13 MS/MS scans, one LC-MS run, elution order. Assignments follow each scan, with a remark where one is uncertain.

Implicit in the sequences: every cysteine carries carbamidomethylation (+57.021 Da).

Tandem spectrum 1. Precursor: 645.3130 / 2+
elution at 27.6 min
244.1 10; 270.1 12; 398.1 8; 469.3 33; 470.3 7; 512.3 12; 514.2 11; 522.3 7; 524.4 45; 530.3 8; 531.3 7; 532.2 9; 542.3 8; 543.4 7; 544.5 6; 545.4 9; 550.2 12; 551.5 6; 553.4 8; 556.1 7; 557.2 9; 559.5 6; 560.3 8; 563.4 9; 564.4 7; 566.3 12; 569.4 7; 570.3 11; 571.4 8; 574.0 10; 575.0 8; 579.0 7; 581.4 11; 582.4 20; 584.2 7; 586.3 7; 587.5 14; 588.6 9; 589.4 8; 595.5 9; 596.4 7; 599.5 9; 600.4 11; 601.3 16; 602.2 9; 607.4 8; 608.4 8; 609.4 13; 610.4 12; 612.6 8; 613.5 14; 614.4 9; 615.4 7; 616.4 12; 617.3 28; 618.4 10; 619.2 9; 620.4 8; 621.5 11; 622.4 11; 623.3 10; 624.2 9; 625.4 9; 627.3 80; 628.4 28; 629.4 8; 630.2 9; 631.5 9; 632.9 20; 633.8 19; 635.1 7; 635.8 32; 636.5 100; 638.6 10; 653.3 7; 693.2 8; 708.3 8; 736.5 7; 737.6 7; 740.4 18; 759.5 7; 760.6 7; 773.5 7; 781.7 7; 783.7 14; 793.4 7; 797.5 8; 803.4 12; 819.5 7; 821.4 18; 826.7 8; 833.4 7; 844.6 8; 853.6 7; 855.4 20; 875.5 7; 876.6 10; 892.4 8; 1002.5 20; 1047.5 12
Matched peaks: no assignments
Best match: unassigned

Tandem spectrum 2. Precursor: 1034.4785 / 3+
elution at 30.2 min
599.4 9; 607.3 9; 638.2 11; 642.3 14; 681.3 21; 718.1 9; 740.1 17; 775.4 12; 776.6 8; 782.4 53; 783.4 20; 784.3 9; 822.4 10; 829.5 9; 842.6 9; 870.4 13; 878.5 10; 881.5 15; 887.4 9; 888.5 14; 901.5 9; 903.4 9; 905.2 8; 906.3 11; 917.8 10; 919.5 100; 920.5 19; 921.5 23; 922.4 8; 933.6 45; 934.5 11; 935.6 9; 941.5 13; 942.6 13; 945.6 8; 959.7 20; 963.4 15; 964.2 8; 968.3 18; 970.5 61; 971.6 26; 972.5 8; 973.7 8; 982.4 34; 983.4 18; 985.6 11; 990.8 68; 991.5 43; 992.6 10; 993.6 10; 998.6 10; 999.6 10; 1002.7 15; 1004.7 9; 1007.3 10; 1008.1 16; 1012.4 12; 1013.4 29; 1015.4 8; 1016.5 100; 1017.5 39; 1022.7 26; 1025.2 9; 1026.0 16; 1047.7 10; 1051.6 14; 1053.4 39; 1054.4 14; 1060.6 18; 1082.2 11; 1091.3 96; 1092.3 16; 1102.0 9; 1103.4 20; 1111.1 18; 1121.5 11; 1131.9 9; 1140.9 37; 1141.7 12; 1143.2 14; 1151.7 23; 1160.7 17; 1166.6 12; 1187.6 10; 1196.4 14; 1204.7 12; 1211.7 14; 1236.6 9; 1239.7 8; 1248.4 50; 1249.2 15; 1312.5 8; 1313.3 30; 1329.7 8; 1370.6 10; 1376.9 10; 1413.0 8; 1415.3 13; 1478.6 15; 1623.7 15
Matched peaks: y6 at 681.3; y7 at 782.4; y8 at 881.5; y9 at 982.4; y10 at 1053.4; y11 at 1166.6; y14^2+ at 740.1; y17^2+ at 905.2; y18^2+ at 933.6; y19^2+ at 990.8; y20^2+ at 1047.7; y21^2+ at 1091.3; y22^2+ at 1140.9; y23^2+ at 1204.7; y24^2+ at 1248.4; y25^2+ at 1312.5; y26^2+ at 1376.9; b7 at 822.4; b10 at 1121.5; b11 at 1236.6; b15 at 1623.7; b19^2+ at 1025.2; b20^2+ at 1060.6; b21^2+ at 1111.1; b22^2+ at 1160.7; y9 M+1 at 983.4; y10 M+1 at 1054.4
Best match: YDAQESQVSLDGRSSPSQIATVTGNM[Oxidation]ESK
Match confidence: very high, 99%
Modifications: oxidation on M26
Cleavages seen: 17 of 28
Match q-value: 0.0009
Order not fixed by the main ion series: Y1-A3, R13-S15, P16-Q18, G24-K29

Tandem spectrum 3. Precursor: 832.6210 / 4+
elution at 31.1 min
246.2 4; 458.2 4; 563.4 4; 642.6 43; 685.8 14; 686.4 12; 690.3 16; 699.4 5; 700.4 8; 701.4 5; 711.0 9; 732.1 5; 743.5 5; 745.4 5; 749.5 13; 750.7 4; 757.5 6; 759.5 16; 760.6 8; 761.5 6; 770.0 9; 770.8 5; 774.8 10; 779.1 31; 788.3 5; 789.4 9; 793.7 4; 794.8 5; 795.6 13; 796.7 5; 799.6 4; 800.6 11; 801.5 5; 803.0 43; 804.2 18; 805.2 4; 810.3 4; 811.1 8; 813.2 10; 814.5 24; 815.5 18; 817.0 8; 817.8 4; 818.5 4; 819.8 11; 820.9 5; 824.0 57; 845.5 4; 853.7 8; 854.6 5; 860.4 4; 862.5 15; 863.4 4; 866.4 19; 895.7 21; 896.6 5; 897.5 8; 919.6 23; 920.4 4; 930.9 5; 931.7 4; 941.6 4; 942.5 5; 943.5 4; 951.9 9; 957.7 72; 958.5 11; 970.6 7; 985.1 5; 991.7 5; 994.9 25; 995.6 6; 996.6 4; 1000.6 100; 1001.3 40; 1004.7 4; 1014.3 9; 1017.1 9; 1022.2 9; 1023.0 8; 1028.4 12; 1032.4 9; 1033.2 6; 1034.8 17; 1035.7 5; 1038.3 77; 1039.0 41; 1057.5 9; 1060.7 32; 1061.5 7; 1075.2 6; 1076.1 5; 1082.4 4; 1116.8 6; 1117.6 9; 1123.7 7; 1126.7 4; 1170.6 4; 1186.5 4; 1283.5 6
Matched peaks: y2 at 246.2; y6 at 699.4; y10 at 1186.5; y11 at 1283.5; y11^2+ at 642.6; y12^2+ at 685.8; y13^2+ at 759.5; y14^2+ at 803.0; y16^2+ at 895.7; y20^2+ at 1123.7; y20^3+ at 749.5; y23^3+ at 866.4; y24^3+ at 919.6; y25^3+ at 957.7; y26^3+ at 1000.6; y27^3+ at 1038.3; b4 at 458.2; b9 at 1082.4; b13^2+ at 770.0; b27^3+ at 1028.4; b7-18 at 813.2; b7-17 at 814.5; y7 or b15^2+ at 862.5
Best match: NTLENCVNHPCQANASFSPPNIYNHSDAR
Match confidence: very high, 99%
Modifications: only the fixed ones
Cleavages seen: 14 of 28
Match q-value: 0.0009
Order not fixed by the main ion series: N1-T2, V7-H9, P10-A13, N14-A15, P20-Y23, N24-D27, A28-R29

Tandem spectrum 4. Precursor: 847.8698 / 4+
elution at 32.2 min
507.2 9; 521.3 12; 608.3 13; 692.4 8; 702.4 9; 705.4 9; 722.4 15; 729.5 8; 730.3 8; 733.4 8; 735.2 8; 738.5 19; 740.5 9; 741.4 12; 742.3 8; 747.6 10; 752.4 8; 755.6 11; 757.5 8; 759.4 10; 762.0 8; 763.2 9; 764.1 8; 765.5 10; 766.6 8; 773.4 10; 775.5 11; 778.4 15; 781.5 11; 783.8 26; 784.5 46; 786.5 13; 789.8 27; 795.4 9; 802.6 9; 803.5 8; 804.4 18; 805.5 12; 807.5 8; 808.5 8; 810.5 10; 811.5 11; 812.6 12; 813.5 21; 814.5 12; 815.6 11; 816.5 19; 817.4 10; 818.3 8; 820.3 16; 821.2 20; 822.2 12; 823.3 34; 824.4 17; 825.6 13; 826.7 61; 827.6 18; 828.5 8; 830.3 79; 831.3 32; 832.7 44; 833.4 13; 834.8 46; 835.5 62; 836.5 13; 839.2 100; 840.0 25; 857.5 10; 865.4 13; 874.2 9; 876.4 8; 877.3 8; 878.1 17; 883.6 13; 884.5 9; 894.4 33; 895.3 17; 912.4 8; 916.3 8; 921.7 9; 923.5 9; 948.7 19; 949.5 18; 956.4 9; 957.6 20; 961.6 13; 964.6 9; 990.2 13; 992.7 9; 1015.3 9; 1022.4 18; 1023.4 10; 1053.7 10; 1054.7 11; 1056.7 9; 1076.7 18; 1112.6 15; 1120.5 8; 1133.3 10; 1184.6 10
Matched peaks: y4 at 507.2; y5 at 608.3; y6 at 722.4; y7 at 823.3; y8 at 894.4; y9 at 1022.4; y15^2+ at 830.3; b17^2+ at 957.6; b22^3+ at 832.7; y8-18 at 876.4; y8-17 at 877.3; y7 M+1 at 824.4; y8 M+1 at 895.3; y9 M+1 at 1023.4
Best match: QYLPSGMEHSMHMISPSPNNQQATNTCDGR
Match confidence: high, 90%
Modifications: only the fixed ones
Cleavages seen: 8 of 29
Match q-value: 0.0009
Order not fixed by the main ion series: Q1-S15, P16-S17, P18-Q21, C27-R30

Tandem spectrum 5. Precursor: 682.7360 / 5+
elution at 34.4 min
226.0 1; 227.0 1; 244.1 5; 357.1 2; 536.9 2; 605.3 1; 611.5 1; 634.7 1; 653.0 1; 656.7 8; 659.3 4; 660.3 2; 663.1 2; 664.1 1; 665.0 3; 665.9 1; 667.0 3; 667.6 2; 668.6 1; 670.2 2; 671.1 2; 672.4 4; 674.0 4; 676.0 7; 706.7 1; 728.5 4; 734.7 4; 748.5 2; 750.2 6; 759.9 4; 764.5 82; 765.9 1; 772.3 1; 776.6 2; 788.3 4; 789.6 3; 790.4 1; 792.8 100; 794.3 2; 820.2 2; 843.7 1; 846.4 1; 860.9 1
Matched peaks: y16^3+ at 659.3; b2 at 244.1; b3 at 357.1
Best match: DQLGSSFHSHLPEM[Oxidation]HIFQTEEKIDNQVVK
Match confidence: high, 90%
Modifications: oxidation on M14
Cleavages seen: 3 of 28
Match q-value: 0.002
Order not fixed by the main ion series: D1-Q2, G4-E13, M14-K29

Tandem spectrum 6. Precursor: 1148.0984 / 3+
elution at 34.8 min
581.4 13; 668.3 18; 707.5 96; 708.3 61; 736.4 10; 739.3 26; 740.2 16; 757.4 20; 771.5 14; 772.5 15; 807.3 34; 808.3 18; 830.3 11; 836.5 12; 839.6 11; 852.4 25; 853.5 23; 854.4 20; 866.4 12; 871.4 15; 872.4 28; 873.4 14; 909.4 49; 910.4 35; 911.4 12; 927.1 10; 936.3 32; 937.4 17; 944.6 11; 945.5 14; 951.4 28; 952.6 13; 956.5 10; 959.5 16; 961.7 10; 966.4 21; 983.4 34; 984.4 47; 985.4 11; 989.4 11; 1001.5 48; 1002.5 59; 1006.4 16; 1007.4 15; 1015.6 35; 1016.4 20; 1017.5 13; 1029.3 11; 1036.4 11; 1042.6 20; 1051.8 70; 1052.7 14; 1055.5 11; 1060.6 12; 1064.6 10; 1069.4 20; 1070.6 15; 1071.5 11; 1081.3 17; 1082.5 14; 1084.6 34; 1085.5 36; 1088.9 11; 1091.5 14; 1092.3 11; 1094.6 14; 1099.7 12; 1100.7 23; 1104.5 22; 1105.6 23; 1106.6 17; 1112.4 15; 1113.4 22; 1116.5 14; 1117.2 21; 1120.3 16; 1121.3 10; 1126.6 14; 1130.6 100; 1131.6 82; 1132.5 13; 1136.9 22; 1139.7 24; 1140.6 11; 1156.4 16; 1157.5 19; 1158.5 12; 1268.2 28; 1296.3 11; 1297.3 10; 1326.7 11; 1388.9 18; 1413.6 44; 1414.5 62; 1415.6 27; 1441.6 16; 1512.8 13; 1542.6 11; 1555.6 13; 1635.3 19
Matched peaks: y4 at 581.4; y5 at 668.3; y7 at 852.4; y8 at 909.4; y9 at 1069.4; y10 at 1156.4; y12 at 1413.6; y12^2+ at 707.5; y13 at 1542.6; b8 at 966.4; b9 at 1081.3; b17^2+ at 1015.6; y8 M+1 at 910.4; y9 M+1 at 1070.6
Best match: GLFYHCSTDDEDNCADEPCSCGPSSCFVR
Match confidence: high, 90%
Modifications: only the fixed ones
Cleavages seen: 10 of 28
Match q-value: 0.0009
Order not fixed by the main ion series: G1-T8, D10-D16, P18-C19, P23-S24, C26-R29

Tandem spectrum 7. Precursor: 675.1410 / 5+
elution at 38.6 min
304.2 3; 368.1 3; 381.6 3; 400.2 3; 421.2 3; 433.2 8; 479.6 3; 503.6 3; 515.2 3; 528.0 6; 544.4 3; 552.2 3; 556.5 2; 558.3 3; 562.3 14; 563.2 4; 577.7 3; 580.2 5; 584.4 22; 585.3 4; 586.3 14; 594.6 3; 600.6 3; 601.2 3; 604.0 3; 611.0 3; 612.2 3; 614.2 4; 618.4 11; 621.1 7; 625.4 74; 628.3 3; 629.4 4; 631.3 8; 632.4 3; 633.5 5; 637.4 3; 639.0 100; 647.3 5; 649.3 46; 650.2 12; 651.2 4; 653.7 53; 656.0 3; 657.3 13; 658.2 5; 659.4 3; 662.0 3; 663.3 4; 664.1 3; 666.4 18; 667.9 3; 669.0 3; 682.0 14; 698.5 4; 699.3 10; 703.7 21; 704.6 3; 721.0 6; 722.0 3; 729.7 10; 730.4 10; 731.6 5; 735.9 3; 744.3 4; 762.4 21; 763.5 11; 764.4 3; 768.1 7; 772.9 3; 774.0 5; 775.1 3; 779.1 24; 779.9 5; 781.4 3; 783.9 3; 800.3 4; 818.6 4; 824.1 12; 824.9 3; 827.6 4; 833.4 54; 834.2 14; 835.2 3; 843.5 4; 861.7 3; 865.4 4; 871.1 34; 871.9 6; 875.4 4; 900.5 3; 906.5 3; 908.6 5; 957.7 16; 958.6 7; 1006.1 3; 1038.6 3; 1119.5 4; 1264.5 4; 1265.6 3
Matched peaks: y2 at 304.2; y3 at 433.2; y4 at 562.3; y5 at 649.3; y6 at 762.4; y7 at 875.4; y8 at 1038.6; y9^2+ at 584.4; y10 at 1264.5; b3 at 368.1; b18^2+ at 957.7; b18^3+ at 639.0; b20^3+ at 703.7; b22^3+ at 779.1; y5-18 at 631.3; y12^2+ or b21-18^3+ at 729.7; b23^3+ or y22^3+ at 833.4; b24^3+ or y23^3+ at 871.1; y4 M+1 at 563.2; y5-18 M+1 at 632.4; y5 M+1 at 650.2; y6 M+1 at 763.5; y10 M+1 at 1265.6
Best match: MHVPAPKLALPGHAESYNPPPEYLLSEEER
Match confidence: very high, 99%
Modifications: none
Cleavages seen: 11 of 29
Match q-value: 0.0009
Order not fixed by the main ion series: M1-V3, P4-N18, E29-R30

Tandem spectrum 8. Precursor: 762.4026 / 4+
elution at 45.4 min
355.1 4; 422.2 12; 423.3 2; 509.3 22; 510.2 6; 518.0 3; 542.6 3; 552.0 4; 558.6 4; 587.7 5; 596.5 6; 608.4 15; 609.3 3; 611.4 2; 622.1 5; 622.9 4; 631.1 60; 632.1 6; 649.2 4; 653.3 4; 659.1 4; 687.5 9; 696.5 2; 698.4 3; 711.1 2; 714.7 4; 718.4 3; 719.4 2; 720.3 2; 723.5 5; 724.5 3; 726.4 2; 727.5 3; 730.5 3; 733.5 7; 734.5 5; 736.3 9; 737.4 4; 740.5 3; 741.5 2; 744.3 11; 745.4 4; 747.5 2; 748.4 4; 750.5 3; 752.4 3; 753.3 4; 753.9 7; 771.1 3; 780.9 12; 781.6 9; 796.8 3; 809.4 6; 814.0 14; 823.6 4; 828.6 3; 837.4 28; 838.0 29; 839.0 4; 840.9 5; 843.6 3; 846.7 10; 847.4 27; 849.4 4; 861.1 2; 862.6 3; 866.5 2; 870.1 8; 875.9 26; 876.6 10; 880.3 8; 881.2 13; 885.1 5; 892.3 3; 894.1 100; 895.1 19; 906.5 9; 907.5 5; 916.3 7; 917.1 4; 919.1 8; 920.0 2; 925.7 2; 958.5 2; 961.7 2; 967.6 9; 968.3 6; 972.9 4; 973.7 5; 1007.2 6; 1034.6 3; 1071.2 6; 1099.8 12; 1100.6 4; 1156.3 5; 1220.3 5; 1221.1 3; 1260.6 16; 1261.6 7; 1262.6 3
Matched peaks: y3 at 422.2; y4 at 509.3; y5 at 608.4; y6 at 736.3; y7 at 849.4; y8 at 906.5; y9 at 1034.6; y11 at 1260.6; y11^2+ at 631.1; y12^2+ at 687.5; y13^2+ at 744.3; b14^2+ at 780.9; b15^2+ at 837.4; b16^2+ at 894.1; b20^2+ at 1099.8; b22^3+ at 814.0; b23^3+ at 846.7; b24^3+ at 875.9; b26^3+ at 967.6; y6-18 at 718.4; b7-17 at 748.4; y3 M+1 at 423.3; y4 M+1 at 510.2; y5 M+1 at 609.3; y6 M+1 at 737.4; y8 M+1 at 907.5; y11 M+1 at 1261.6
Best match: TARHSVLSSYLTEDILPEQGLQVSFQK
Match confidence: very high, 99%
Modifications: none
Cleavages seen: 11 of 26
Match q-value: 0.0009
Order not fixed by the main ion series: T1-D14, P17-E18, F25-Q26

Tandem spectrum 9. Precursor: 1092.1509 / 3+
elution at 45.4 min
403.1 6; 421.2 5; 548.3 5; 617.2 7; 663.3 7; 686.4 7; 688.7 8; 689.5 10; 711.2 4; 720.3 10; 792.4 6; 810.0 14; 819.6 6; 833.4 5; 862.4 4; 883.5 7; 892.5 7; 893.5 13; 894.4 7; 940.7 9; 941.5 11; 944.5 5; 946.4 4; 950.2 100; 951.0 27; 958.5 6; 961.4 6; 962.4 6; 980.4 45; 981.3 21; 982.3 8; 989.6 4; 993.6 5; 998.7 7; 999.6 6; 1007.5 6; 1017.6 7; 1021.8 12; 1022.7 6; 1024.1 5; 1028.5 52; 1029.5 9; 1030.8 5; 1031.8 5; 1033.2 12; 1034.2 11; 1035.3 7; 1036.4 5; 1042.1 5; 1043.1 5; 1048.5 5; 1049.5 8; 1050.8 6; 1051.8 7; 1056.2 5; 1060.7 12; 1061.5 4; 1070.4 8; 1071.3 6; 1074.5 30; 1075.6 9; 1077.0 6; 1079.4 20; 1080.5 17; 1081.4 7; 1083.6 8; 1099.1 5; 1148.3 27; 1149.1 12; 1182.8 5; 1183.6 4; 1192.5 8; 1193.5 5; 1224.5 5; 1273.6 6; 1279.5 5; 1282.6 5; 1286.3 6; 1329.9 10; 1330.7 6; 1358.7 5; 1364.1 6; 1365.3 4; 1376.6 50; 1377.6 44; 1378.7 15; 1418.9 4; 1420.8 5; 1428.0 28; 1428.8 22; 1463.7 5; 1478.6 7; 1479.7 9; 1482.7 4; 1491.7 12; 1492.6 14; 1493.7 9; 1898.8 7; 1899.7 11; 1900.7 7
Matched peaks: y4 at 548.3; y5 at 663.3; y6 at 792.4; y7 at 893.5; y8 at 980.4; y9 at 1079.4; y10 at 1192.5; y11 at 1279.5; y12 at 1376.6; y13 at 1491.7; y22^2+ at 1286.3; y23^2+ at 1329.9; y25^2+ at 1428.0; b4 at 421.2; b6 at 617.2; b12 at 1273.6; b13 at 1420.8; b16^2+ at 892.5; b17 at 1898.8; b17^2+ at 950.2; b18^2+ at 998.7; b19^2+ at 1042.1; b21^2+ at 1148.3; b25^2+ at 1364.1; b4-18 at 403.1; b7-18 at 686.4; b10-18 at 1007.5; b15-18^2+ at 810.0; b19-18^2+ at 1033.2; y7 M+1 at 894.4; y8 M+1 at 981.3; y9 M+1 at 1080.5; y10 M+1 at 1193.5; y12 M+1 at 1377.6
Best match: [Gln->pyro-Glu]-QHTAPVSPHSTFFDTFDPSLVSTEDEEDR
Match confidence: very high, 99%
Modifications: cyclisation to pyroglutamate on the N-terminus
Cleavages seen: 15 of 28
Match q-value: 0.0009
Order not fixed by the main ion series: Q1-A4, P5-V6, P8-F12, D14-F16, E26-R29

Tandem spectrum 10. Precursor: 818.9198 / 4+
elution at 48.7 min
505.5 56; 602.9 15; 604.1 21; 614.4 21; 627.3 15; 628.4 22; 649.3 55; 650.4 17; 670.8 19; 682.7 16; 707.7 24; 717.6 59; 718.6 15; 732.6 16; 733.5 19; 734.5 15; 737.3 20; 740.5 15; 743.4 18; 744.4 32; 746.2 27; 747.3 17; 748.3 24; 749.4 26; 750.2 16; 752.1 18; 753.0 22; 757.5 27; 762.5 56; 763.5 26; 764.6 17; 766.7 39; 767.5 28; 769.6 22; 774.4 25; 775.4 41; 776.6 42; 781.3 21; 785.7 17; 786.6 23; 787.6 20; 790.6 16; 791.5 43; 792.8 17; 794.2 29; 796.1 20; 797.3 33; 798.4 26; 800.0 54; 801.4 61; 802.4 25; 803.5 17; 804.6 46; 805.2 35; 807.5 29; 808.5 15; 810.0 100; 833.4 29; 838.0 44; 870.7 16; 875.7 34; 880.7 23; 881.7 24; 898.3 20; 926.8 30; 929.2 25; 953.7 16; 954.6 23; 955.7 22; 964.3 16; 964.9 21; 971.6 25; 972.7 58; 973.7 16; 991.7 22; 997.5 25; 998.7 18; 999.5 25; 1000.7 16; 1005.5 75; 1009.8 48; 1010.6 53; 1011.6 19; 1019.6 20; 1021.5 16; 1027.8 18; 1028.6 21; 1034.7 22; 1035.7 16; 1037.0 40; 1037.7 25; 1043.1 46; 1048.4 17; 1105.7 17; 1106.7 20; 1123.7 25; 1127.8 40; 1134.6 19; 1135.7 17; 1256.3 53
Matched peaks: y5 at 649.3; y6 at 762.5; y7 at 833.4; y8 at 1019.6; y9 at 1134.6; y18^2+ at 1034.7; b5 at 614.4; b8 at 881.7; b10 at 1009.8; b10^2+ at 505.5; b11 at 1106.7; b14^2+ at 717.6; b17^2+ at 898.3; b18^2+ at 926.8; b22^2+ at 1127.8; b24^2+ at 1256.3; b24^3+ at 838.0; b25^3+ at 875.7; b29^3+ at 1043.1; b10-18 at 991.7; b20^2+ or b28^3+ at 1005.5; y5 M+1 at 650.4; y6 M+1 at 763.5; y9 M+1 at 1135.7
Best match: HLLHLPGLGAPVEVVDM[Oxidation]GGTEDWALCQTLK
Match confidence: very high, 99%
Modifications: oxidation on M17
Cleavages seen: 14 of 29
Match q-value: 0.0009
Order not fixed by the main ion series: H1-L5, P6-L8, G9-A10, E13-V14, V15-M17, G19-E21, C26-L29

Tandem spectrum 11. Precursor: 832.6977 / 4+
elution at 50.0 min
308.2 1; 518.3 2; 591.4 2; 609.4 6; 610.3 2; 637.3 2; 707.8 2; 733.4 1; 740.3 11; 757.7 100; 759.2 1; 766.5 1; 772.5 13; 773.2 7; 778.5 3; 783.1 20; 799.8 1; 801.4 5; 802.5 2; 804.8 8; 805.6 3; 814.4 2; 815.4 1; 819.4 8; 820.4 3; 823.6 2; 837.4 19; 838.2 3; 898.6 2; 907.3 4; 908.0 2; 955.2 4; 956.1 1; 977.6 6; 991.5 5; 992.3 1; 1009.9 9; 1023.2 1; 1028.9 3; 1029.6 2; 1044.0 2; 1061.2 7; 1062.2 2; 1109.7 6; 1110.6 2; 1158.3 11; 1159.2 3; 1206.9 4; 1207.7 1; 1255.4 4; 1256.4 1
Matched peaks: y15^2+ at 955.2; y17^2+ at 1061.2; y18^2+ at 1109.7; y18^3+ at 740.3; y19^2+ at 1158.3; y19^3+ at 772.5; y20^2+ at 1206.9; y20^3+ at 804.8; y21^2+ at 1255.4; y21^3+ at 837.4; y23^3+ at 907.3; y25^3+ at 977.6; y26^3+ at 1009.9; b6 at 609.4; b8 at 819.4; y7-18 at 805.6; b6-18 at 591.4; b8-18 at 801.4; b15-18^2+ at 757.7; b6 M+1 at 610.3; b8-18 M+1 at 802.5; b8 M+1 at 820.4
Best match: AETPPLPIPPPPPDIQPLERYWAAHQQLR
Match confidence: high, 90%
Modifications: none
Cleavages seen: 9 of 28
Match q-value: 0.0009
Order not fixed by the main ion series: A1-T3, P5-L6, P7-I8, P13-D14, I15-R29

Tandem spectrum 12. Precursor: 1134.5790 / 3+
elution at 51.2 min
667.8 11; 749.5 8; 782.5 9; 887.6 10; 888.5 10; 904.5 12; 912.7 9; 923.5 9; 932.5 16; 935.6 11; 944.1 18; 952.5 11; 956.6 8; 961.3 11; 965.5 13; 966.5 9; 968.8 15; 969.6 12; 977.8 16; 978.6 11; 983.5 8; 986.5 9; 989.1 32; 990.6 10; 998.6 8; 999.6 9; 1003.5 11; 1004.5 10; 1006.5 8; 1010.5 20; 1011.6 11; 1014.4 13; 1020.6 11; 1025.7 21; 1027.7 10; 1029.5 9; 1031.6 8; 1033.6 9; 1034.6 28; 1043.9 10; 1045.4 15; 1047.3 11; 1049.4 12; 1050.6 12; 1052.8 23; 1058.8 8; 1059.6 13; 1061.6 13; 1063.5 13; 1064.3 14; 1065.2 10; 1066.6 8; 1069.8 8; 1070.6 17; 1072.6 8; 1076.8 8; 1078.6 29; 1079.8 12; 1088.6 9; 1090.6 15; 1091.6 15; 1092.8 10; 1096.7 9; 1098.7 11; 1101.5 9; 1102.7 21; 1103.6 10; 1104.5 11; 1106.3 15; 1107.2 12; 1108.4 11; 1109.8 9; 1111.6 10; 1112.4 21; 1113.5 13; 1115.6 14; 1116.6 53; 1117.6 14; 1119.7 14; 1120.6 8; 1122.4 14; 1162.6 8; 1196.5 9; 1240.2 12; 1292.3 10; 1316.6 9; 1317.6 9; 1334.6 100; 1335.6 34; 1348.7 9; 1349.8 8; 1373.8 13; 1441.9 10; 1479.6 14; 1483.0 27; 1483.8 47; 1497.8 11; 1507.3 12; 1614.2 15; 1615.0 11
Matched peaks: y8 at 923.5; y9 at 1010.5; y12 at 1334.6; y13 at 1497.8; y21^2+ at 1162.6; b7 at 965.5; b8 at 1078.6; b11 at 1373.8; b17^2+ at 1034.6; b21^2+ at 1240.2; b25^2+ at 1441.9; b26^2+ at 1507.3; b7 M+1 at 966.5; y9 M+1 at 1011.6; b8 M+1 at 1079.8; y12 M+1 at 1335.6
Best match: RQQELYFLPVVIEDSSYPVQSSTNTMTIR
Match confidence: high, 90%
Modifications: none
Cleavages seen: 9 of 28
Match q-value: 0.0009
Order not fixed by the main ion series: R1-F7, P9-V11, I12-S16, P18-Q20, S22-T25, T27-R29

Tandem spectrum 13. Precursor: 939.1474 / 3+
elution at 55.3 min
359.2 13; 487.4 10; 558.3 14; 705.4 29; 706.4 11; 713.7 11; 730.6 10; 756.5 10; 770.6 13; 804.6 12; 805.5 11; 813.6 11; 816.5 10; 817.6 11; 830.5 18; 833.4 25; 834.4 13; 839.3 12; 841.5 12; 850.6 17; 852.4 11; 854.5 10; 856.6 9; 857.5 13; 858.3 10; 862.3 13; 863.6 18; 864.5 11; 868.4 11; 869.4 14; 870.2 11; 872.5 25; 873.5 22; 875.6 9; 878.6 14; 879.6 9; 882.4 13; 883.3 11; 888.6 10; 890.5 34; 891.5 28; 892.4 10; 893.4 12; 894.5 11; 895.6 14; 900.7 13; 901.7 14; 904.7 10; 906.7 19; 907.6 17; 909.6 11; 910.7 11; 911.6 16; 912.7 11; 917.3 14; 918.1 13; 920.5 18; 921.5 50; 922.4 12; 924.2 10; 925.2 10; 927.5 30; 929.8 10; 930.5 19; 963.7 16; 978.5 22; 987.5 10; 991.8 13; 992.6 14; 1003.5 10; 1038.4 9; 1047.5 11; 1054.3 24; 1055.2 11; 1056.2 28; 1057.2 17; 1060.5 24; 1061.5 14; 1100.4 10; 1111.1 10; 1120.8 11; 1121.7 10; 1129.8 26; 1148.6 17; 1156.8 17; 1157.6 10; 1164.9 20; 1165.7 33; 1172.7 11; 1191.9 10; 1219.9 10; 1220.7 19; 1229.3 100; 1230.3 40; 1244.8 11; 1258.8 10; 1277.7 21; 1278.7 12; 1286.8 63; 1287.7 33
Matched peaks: y3 at 359.2; y4 at 487.4; y5 at 558.3; y6 at 705.4; y7 at 833.4; y8 at 890.5; y9 at 1003.5; y10 at 1060.5; y17^2+ at 901.7; b15^2+ at 770.6; b17^2+ at 878.6; b19^2+ at 963.7; b21^2+ at 1056.2; b24^2+ at 1229.3; b25^2+ at 1286.8; y6 M+1 at 706.4; y7 M+1 at 834.4; y10 M+1 at 1061.5
Best match: QFHGSASSLVEAVLISEGLGQFAQDPK
Match confidence: very high, 99%
Modifications: none
Cleavages seen: 11 of 26
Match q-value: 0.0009
Order not fixed by the main ion series: Q1-V10, E11-I15, S16-E17, P26-K27

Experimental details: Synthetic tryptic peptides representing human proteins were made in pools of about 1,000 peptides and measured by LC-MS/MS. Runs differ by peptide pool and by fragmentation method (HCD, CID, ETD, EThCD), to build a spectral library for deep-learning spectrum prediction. Fragmentation was carried out by CID, with Orbitrap Fusion ETD as the instrument. Expect fragment mass errors of up to 0.5 m/z. The peptides are synthetic standards.